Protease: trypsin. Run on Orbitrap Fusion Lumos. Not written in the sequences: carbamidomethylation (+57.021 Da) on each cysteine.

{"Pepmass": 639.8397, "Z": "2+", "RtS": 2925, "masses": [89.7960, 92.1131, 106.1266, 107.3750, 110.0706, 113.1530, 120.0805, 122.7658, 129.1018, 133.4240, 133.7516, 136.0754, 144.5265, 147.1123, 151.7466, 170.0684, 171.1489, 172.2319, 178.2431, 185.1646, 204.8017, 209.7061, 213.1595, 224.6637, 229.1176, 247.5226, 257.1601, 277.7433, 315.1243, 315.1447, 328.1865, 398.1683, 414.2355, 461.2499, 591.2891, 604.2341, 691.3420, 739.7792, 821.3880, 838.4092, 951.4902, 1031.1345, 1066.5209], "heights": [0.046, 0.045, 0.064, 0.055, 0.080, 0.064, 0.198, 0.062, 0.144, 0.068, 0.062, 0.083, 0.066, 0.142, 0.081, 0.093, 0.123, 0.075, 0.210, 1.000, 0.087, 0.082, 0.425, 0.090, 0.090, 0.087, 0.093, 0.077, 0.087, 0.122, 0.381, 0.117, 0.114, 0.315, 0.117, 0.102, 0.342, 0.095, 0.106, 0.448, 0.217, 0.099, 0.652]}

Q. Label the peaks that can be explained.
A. 120.0805 -> immonium F | 129.1018 -> y1-H2O | 147.1123 -> y1 | 185.1646 -> a2 | 213.1595 -> b2 | 229.1176 -> int LD | 257.1601 -> y2-H2O | 315.1447 -> int WQ | 328.1865 -> b3 | 461.2499 -> y3 | 691.3420 -> y5 | 821.3880 -> y6-NH3 | 838.4092 -> y6 | 951.4902 -> y7 | 1066.5209 -> y8

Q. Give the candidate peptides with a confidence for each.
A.
1) VLDLFTEWQK 99%

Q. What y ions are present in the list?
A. y1, y3, y5, y6, y7 and y8.

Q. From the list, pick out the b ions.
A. b2 and b3.

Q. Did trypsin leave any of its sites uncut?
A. No missed sites.

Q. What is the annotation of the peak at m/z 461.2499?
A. Peak m/z 461.2499 -> y3: the last 3 residues (WQK), charge 1+.